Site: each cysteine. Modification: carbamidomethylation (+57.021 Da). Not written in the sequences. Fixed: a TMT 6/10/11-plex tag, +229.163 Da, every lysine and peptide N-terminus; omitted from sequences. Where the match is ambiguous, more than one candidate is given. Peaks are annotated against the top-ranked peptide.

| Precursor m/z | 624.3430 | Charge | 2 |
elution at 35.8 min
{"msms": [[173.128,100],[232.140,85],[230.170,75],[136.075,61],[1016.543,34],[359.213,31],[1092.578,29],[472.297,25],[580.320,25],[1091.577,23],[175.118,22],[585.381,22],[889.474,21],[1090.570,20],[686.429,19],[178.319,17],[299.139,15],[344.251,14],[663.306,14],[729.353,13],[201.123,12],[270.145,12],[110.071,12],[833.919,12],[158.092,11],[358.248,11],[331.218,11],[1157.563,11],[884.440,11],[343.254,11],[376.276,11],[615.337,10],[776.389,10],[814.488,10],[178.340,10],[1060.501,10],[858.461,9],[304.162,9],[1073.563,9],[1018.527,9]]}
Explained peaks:
m/z 158.092: y1-NH3
m/z 175.118: y1
m/z 230.170: whole tag
m/z 232.140: y2
m/z 331.218: a1
m/z 359.213: b1
m/z 472.297: b2
m/z 585.381: b3
m/z 615.337: precursor-H2O^2+
m/z 663.306: y7
m/z 686.429: b4
m/z 776.389: y8
m/z 814.488: b6
m/z 889.474: y9
m/z 1016.543: b8
m/z 1073.563: b9
Likeliest peptide: ELLTAGSDGR (prob. 99%)
Modified residues: only the fixed ones; Molecular formula: C49[13C]4H91N14[15N]O19; Calculated monoisotopic mass: 1246.6720 Da; Precursor error: -0.5 ppm; Cleavages seen: 7 of 9; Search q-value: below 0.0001; Source protein: NOP protein chaperone 1 (NOPCHAP1, Q8N5I9); Position in protein: 28-37; Protein's organism: Homo sapiens

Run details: The sample is from Homo sapiens. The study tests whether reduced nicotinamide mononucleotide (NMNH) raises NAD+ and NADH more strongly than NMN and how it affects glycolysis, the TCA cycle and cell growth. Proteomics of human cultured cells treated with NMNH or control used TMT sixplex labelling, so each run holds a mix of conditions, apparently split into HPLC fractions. Conditions of this sample: material: cultured cells. The proteins were cleaved with trypsin. Fragment spectra were generated by HCD and measured on Orbitrap Fusion Lumos.